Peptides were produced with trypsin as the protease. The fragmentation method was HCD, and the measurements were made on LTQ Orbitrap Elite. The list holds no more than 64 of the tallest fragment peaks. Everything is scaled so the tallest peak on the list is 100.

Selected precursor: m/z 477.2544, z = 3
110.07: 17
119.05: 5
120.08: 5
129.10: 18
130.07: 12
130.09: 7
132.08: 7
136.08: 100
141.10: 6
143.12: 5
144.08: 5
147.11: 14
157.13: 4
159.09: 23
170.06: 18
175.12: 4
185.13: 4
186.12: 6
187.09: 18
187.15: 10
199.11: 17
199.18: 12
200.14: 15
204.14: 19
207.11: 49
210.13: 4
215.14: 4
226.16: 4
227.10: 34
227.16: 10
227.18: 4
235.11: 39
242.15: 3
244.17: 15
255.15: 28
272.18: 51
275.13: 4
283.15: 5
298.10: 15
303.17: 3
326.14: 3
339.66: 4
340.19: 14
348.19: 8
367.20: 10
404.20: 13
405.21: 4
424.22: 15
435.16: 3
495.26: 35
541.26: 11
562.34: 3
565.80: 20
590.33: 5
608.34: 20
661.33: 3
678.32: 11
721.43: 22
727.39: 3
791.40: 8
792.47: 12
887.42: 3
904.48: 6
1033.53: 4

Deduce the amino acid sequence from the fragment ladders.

For the precursor at m/z 477.2544 in charge state 3+, the neutral mass is 1428.741 Da.

y ladder (C-terminus first), start = water + proton (19.018):
y1 147.11: +128.09 = K
y2 244.17: +97.06 = P
y3 404.20: +160.03 = C(+57.02)
y4 541.26: +137.06 = H
y5 678.32: +137.06 = H
y6 791.40: +113.08 = L/I
y7 904.48: +113.08 = L/I
y8 1033.53: +129.05 = E
Last y ion to whole peptide (MH+): 396.22 = an unresolved gap

These singly charged ions give only part of the sequence: (396.22 Da)ELLHHC[Carbamidomethyl]PK. L = Leu or Ile.

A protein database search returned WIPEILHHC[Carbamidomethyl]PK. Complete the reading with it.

396.22: WIP, 396.216 by calculation
Calculated mass 1428.734 Da; observed 1428.741 Da.

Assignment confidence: almost certain
Marked peaks:
110.07: immonium H
129.10: y(1)-H2O
130.09: y(1)-NH3
147.11: y(1)
159.09: immonium W
226.16: y(2)-H2O
244.17: y(2)
272.18: a(2)
339.66: y(5)²⁺
340.19: internal-IPE
404.20: y(3)
435.16: internal-HHC[Carbamidomethyl]
541.26: y(4)
565.80: y(9)²⁺
590.33: internal-PEILH
678.32: y(5)
727.39: internal-PEILHH
791.40: y(6)
904.48: y(7)
1033.53: y(8)